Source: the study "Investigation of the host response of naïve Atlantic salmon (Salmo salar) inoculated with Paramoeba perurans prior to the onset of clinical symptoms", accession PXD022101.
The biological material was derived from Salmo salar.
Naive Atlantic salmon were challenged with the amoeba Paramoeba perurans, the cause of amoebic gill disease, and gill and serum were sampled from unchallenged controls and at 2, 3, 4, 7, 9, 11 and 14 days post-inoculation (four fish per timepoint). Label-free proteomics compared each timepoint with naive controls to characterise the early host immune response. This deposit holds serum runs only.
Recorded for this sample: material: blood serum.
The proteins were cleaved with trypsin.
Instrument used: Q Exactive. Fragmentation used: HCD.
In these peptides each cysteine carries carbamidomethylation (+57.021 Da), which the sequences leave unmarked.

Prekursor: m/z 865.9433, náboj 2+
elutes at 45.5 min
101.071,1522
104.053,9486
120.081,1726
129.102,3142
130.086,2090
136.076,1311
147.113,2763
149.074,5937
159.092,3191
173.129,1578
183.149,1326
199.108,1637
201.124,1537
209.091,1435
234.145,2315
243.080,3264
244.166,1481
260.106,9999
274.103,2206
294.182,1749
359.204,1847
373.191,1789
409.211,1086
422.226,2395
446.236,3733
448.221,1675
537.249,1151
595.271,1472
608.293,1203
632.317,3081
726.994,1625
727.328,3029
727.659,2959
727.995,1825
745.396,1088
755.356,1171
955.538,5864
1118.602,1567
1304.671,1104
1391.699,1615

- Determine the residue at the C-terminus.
  It is arginine (R).

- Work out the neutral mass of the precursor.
  In daltons, 1729.872, from (m/z − 1.00728) × 2.

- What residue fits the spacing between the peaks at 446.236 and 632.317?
  Difference 186.081, in line with tryptophan (W) (residue mass 186.079).

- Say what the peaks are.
  y3 +PSR: 359.204
y4 +S: 446.236
y5 +W: 632.317
y6 +L: 745.396
y8 +PL: 955.538
y9 +Y: 1118.602
y11 +GE: 1304.671
y12 +S: 1391.699
b2-H2O: 209.091
b4-H2O: 409.211
b6-H2O: 595.271
a2: 199.108
SGE internal: 274.103
imm. Y: 136.076
imm. W: 159.092

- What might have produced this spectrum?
  EPISGEYPLLWSPSR
Assignment confidence: confident
Other candidates: -

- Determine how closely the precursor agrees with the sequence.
  Calculated m/z 865.9410 implies an error of +2.6 ppm.

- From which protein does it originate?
  Uncharacterized protein (LOC106594917, A0ABM3E754), residues 168 to 182; the same sequence is also encoded elsewhere (other genes: 2).

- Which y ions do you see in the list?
  y3, y4, y5, y6, y8, y9, y11 and y12.